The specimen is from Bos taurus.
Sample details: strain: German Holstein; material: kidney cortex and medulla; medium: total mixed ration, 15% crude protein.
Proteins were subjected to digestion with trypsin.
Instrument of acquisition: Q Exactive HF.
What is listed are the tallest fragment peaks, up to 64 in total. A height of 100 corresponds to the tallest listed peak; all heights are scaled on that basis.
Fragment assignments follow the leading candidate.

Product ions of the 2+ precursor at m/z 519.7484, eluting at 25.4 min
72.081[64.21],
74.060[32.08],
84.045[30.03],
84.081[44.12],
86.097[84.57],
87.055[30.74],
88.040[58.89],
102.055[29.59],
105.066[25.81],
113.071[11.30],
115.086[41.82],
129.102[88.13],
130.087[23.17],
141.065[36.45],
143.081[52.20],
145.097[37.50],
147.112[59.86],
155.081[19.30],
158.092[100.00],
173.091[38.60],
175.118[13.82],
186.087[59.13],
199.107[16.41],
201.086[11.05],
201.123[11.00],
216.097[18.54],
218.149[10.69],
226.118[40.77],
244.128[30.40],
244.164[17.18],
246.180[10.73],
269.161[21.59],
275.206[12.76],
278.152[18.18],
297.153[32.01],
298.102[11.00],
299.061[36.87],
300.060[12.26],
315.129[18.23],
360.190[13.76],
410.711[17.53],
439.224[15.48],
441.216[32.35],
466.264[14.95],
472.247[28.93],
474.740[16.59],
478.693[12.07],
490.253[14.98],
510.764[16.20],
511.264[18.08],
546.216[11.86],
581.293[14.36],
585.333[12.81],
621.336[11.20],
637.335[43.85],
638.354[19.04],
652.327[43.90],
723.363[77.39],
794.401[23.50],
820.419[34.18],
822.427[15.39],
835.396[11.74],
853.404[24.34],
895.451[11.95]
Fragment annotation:
a2 158.092
y1-H2O 129.102
imm V 72.081
y1 147.112
b2 186.087
imm K-NH3 84.081
y5 637.335
y3 441.216
a1 87.055
imm E-H2O 84.045
imm E 102.055
y7 853.404
y1-NH3 130.087
b3 315.129
y2 278.152
internal PVY 360.190
y7-H2O 835.396
b3-NH3 298.102
Assignment: NAESPVYMK
Confidence in the match: very high, 99%
Modifications: none
Molecular formula: C45H71N11O15S
Calculated monoisotopic mass: 1037.4852 Da
Explained intensity: 38%
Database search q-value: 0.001
Species: Bos taurus
Order taken from the database: N1-A2, P5-V6
Likely co-fragmented peptide: AATAAADFTAK, charge 2, m/z 519.27; its peaks: b2 143.081, y2 218.149, b3 244.128, y4 466.264, y5 581.293, y6 652.327, y7 723.363, y8 794.401, y9 895.451